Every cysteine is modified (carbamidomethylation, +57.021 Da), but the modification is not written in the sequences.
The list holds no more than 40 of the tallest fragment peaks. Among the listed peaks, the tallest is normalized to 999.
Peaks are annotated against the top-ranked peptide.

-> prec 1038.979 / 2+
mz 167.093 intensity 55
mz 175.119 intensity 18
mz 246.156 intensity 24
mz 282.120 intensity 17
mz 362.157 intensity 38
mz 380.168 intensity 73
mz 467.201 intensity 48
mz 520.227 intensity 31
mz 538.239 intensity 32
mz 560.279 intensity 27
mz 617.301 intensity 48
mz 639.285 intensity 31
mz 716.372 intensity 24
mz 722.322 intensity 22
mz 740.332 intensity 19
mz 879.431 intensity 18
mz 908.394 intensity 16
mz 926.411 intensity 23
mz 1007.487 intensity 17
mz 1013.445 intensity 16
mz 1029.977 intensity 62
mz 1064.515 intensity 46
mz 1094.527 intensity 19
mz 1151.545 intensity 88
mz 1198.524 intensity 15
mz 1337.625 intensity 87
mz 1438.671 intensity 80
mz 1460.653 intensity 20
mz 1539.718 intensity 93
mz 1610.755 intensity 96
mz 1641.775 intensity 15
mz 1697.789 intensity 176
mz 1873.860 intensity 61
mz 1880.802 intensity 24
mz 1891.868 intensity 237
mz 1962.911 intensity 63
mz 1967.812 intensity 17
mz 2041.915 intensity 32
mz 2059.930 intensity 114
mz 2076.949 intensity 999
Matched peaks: 175.119 = y1 | 617.301 = y6-NH3 | 1007.487 = y11 | 1013.445 = b13 | 1029.977 = precursor-H2O^2 | 1064.515 = y12 | 1460.653 = y18-H2O | 1873.860 = y23-H2O | 1891.868 = y23 | 1962.911 = y24 | 2076.949 = precursor
Ranked matches:
1. NAAP(ox)ATGAGASAGGGSASASDLGSR [less likely]
Observed mass: 2075.943 Da

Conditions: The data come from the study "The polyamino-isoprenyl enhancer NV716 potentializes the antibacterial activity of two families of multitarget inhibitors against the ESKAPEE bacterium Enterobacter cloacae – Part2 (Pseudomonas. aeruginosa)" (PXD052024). Biological source: Pseudomonas aeruginosa BWHPSA046. The enzyme used for digestion was trypsin. Instrument used: Q Exactive Plus. Charge deconvolution was applied to those fragments whose charge was readable.